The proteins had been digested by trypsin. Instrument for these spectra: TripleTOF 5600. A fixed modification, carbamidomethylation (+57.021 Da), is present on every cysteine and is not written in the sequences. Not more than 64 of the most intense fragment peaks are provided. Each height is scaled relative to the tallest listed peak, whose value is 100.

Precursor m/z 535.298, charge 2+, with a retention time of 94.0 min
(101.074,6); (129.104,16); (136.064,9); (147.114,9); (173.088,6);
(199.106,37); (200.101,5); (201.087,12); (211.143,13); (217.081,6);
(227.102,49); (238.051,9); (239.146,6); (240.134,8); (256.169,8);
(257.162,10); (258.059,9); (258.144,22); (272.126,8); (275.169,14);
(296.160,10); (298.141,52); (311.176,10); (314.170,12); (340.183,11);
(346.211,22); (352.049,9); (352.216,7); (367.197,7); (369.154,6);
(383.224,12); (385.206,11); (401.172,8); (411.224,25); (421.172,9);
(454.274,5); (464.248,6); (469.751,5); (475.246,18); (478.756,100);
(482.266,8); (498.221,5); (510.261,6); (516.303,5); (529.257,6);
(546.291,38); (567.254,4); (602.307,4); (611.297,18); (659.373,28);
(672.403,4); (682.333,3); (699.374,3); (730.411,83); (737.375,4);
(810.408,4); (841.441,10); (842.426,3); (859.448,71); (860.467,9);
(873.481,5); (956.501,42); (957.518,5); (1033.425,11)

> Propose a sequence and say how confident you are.
IPEAIAEAQK
Probability: 0.99

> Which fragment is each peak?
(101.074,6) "n/a"; (129.104,16) "y1-18"; (136.064,9) "n/a"; (147.114,9) "y1"; (173.088,6) "n/a";
(199.106,37) "internal PE-28"; (200.101,5) "internal AQ"; (201.087,12) "internal EA"; (211.143,13) "b2"; (217.081,6) "n/a";
(227.102,49) "internal PE"; (238.051,9) "n/a"; (239.146,6) "n/a"; (240.134,8) "n/a"; (256.169,8) "n/a";
(257.162,10) "y2-18"; (258.059,9) "n/a"; (258.144,22) "y2-17"; (272.126,8) "internal AEA"; (275.169,14) "y2";
(296.160,10) "internal EAI-18"; (298.141,52) "internal PEA"; (311.176,10) "n/a"; (314.170,12) "internal EAI"; (340.183,11) "b3";
(346.211,22) "y3"; (352.049,9) "n/a"; (352.216,7) "n/a"; (367.197,7) "n/a"; (369.154,6) "n/a";
(383.224,12) "n/a"; (385.206,11) "internal EAIA"; (401.172,8) "n/a"; (411.224,25) "b4"; (421.172,9) "n/a";
(454.274,5) "n/a"; (464.248,6) "n/a"; (469.751,5) "y9-18^2+"; (475.246,18) "y4"; (478.756,100) "y9^2+";
(482.266,8) "n/a"; (498.221,5) "n/a"; (510.261,6) "n/a"; (516.303,5) "n/a"; (529.257,6) "y5-17";
(546.291,38) "y5"; (567.254,4) "n/a"; (602.307,4) "n/a"; (611.297,18) "n/a"; (659.373,28) "y6";
(672.403,4) "n/a"; (682.333,3) "n/a"; (699.374,3) "n/a"; (730.411,83) "y7"; (737.375,4) "n/a";
(810.408,4) "n/a"; (841.441,10) "y8-18"; (842.426,3) "y8-17"; (859.448,71) "y8"; (860.467,9) "n/a";
(873.481,5) "n/a"; (956.501,42) "y9"; (957.518,5) "n/a"; (1033.425,11) "n/a"

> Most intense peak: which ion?
m/z 478.756 corresponds to y9^2+, i.e. the last 9 residues (PEAIAEAQK), charge 2+.

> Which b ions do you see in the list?
b2, b3 and b4.

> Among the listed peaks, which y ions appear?
y1, y2, y3, y4, y5, y6, y7, y8 and y9.